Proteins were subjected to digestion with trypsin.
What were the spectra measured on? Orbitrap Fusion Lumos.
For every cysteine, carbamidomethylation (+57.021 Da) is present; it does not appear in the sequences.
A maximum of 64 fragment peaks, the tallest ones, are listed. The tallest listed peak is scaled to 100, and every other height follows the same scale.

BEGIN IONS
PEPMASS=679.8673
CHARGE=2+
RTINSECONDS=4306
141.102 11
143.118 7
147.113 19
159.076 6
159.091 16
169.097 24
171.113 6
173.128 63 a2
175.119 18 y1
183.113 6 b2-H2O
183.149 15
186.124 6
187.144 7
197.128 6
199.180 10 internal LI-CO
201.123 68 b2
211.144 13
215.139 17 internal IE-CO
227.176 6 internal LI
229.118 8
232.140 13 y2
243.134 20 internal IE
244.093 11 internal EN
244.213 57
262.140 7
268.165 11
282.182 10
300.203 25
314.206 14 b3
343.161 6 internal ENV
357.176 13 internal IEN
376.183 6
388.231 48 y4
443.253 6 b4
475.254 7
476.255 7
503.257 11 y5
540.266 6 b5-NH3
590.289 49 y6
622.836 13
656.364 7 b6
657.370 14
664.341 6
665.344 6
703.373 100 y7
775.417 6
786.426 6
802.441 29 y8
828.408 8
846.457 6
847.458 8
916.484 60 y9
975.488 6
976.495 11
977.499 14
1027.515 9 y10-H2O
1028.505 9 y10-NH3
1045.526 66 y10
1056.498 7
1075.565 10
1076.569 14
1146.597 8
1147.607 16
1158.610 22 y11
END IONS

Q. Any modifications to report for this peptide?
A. The answer is no.

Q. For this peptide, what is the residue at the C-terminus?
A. That is arginine (R).

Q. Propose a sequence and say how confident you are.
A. SLIENVLSDGVGR
Reliability: 99%